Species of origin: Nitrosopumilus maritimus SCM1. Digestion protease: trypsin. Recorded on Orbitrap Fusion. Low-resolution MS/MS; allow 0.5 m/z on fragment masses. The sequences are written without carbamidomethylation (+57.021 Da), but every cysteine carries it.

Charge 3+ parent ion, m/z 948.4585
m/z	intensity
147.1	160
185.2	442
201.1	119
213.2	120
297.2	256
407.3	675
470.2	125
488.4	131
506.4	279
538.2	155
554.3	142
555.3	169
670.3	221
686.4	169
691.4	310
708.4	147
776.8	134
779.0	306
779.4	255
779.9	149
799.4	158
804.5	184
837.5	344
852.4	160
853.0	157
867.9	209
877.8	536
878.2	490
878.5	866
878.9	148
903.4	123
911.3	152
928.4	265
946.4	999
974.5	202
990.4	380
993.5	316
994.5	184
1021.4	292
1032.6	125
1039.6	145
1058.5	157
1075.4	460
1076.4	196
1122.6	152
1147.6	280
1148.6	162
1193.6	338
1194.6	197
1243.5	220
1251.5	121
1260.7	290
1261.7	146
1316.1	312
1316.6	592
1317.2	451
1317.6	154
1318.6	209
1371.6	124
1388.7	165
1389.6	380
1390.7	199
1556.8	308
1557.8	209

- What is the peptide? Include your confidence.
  {"IVPSANNADEEFPAQLDEVIHMFEK": "99%"}

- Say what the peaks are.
  147.1 → y1
185.2 → a2
213.2 → b2
506.4 → b10^2
554.3 → y4
691.4 → y5
779.0 → y13^2
804.5 → y6
852.4 → y14^2
877.8 → y23^3
903.4 → y7
993.5 → b10-H2O
1032.6 → y8
1122.6 → b11-H2O or y19-H2O^2
1147.6 → y9
1148.6 → y9 13C
1243.5 → y10-NH3
1260.7 → y10
1261.7 → y10 13C
1316.1 → y23^2
1371.6 → y11-NH3
1388.7 → y11
1556.8 → y13
1557.8 → y13 13C